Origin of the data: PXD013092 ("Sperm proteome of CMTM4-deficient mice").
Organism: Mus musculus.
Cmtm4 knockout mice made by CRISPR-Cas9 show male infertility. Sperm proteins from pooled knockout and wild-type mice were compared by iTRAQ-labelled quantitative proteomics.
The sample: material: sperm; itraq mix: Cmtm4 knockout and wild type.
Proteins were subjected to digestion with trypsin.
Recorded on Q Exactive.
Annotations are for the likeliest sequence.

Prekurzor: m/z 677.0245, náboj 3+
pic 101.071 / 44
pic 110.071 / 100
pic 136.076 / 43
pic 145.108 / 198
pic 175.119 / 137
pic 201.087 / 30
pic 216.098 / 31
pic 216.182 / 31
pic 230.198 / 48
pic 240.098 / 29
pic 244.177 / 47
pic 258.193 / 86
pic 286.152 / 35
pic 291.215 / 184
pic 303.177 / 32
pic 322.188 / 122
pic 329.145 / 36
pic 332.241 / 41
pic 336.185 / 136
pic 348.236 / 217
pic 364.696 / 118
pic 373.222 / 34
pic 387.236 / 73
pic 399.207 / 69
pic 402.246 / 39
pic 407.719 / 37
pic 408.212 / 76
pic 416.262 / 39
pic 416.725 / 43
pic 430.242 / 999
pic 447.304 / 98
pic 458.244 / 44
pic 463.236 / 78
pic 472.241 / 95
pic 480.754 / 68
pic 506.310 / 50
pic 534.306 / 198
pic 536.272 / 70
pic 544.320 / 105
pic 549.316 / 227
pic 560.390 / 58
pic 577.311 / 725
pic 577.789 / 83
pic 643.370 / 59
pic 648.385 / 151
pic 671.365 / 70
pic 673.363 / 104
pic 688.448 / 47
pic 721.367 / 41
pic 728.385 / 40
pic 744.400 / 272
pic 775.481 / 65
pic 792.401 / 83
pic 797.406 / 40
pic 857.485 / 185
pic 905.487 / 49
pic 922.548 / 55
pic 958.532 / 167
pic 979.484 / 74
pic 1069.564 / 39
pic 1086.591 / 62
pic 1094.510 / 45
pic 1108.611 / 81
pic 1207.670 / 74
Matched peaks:
101.071	Imm-Q
110.071	Imm-H
145.108	tag ion
175.119	y1
230.198	a1
258.193	b1
286.152	y2-NH3
303.177	y2
329.145	internal-AEQ
336.185	b4++
364.696	b5++
387.236	b2
399.207	b6-H2O++
408.212	b6++
416.262	y3
463.236	b7-H2O++
472.241	b7++
506.310	a3
534.306	b3
536.272	b8++
544.320	y4
577.789	b9-H2O++
643.370	a4
671.365	b4
673.363	y5
728.385	b5
744.400	y6
797.406	b6-H2O
857.485	y7
958.532	y8
1069.564	y9-NH3
1086.591	y9
Ranking:
1) [+144.1021]-LEFHGSQQTLAEQLQR 0.99
Precursor mass error: +0.3 ppm
From protein: Probable D-lactate dehydrogenase, mitochondrial (Ldhd, Q7TNG8)
Precursor neutral mass: 2028.052 Da
Stretches of unproven order: none